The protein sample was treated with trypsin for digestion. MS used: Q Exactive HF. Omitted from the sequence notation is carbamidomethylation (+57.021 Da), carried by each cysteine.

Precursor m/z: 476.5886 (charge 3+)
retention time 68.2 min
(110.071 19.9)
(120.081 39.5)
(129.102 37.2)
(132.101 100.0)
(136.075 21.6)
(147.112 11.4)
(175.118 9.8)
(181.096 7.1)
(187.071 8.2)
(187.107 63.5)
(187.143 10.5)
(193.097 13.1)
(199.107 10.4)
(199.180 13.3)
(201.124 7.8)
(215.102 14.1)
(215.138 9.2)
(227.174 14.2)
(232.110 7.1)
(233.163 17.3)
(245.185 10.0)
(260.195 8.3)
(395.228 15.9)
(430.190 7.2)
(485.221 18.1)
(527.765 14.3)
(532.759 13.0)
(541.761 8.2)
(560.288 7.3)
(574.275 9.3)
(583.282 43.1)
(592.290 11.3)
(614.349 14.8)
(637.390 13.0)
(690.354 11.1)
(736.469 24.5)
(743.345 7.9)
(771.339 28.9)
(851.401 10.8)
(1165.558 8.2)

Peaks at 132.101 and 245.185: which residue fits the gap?
Gap of 113.084 observed, consistent with residue mass 113.084 for leucine or isoleucine (L/I).

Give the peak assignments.
132.101 y1+
583.282 b11-H2O++
120.081 Imm-F
771.339 b7+
110.071 Imm-H
485.221 b9++
227.174 y2-H2O+
532.759 b10-H2O++
592.290 b11++
187.143 internal-TI-CO
199.107 internal-PT
245.185 y2+
215.138 internal-TI
187.071 b2+
541.761 b10++
1165.558 b11-H2O+
743.345 a7+
430.190 b4+
181.096 internal-PT-H2O

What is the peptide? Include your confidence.
  ADKDGFHPTITLL (confidence 0.99)

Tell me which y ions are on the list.
y1 and y2.

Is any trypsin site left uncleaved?
Total missed: 1 (after K3).